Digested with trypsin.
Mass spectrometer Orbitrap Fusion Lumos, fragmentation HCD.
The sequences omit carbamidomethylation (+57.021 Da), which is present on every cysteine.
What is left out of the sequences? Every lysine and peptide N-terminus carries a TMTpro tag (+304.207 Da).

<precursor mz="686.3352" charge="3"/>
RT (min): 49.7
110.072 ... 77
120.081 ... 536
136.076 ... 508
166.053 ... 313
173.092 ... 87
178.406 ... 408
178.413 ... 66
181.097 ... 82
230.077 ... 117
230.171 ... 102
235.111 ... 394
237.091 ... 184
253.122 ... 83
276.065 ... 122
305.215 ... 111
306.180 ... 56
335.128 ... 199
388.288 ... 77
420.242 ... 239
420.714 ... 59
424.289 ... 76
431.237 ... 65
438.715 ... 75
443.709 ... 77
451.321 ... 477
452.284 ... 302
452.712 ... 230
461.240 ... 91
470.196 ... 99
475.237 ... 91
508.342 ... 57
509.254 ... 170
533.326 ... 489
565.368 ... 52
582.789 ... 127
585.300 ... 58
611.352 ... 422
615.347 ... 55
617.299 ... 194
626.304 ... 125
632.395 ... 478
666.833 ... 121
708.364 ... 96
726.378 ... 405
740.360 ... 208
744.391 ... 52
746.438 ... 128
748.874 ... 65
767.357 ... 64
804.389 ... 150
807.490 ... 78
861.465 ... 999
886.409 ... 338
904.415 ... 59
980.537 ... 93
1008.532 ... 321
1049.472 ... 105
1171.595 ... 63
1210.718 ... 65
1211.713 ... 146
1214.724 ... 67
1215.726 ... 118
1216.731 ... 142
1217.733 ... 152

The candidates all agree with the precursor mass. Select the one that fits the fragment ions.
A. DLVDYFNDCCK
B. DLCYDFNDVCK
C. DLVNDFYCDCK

Pick C, DLVNDFYCDCK.

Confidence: firm, 99%
Annotated peaks: b5 = 861.465 | F immonium = 120.081 | Y immonium = 136.076 | b2 = 533.326 | b3 = 632.395 | y1 = 451.321 | y2 = 611.352 | y3 = 726.378 | y4 = 886.409 | b6 = 1008.532 | b1 = 420.242 | b4 = 746.438 | int CD = 276.065 | int ND = 230.077 | tag ion = 305.215 | y5 = 1049.472 | y3-H2O = 708.364 | a6 = 980.537 | y4(2+) = 443.709 | b7 = 1171.595 | y2(2+) = 306.180